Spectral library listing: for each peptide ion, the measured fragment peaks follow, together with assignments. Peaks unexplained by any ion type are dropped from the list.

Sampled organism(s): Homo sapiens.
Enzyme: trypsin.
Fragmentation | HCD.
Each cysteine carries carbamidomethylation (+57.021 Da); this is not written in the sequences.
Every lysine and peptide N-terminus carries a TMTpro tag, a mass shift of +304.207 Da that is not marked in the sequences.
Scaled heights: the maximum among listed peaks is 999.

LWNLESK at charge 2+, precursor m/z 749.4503
305.215	528	intact tag
390.304	400	a1
418.299	999	b1
451.321	422	y1
538.352	500	y2
604.378	239	b2
667.394	304	y3
718.422	484	b3
780.477	222	y4
831.505	251	b4
894.522	296	y5
960.547	260	b5
1080.600	303	y6
Chance of being right: 0.99